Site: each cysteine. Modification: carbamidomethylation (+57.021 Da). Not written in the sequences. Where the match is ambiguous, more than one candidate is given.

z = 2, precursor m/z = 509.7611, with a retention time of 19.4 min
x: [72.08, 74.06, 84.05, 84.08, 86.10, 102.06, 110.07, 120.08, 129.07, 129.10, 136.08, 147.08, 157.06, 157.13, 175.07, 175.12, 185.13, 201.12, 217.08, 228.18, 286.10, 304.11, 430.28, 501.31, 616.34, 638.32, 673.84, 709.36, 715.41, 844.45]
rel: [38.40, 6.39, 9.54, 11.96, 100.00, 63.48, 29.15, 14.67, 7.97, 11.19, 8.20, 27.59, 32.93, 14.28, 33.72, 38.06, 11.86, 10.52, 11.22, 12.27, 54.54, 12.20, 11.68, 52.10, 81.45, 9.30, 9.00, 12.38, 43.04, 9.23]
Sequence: SSEVDAAALR, very strong
Molecular formula: C41H71N13O17 | Monoisotopic mass: 1017.5091 Da | Precursor error: -1.4 ppm | Bond coverage: 6 of 9 | Source protein: DNA translocase FtsK (ftsK, Q9A262) | Location: 336-345 | Residues the ladder does not order: A7-L9
Annotated peaks: 72.08 -> imm(V), 84.05 -> imm(E-H2O), 86.10 -> imm(L/I), 102.06 -> imm(E), 147.08 -> a2+, 157.06 -> b2-H2O+, 157.13 -> internal AL-CO, 175.07 -> b2+, 175.12 -> y1+, 185.13 -> internal AL, 217.08 -> internal SE, 286.10 -> b3-H2O+, 304.11 -> b3+, 430.28 -> y4+, 501.31 -> y5+, 616.34 -> y6+, 715.41 -> y7+, 844.45 -> y8+

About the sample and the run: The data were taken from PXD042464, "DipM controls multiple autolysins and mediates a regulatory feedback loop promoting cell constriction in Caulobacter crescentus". Organism of origin: Caulobacter vibrioides. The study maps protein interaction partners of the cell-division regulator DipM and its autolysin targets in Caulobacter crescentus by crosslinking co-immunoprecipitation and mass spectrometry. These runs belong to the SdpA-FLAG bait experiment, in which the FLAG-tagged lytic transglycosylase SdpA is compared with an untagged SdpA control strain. Experimental condition: strain: NA1000 derivative; material: cells; extract: anti-FLAG co-immunoprecipitation after formaldehyde crosslinking. Proteolysis: trypsin. How were the spectra acquired? On Q Exactive Plus, using HCD.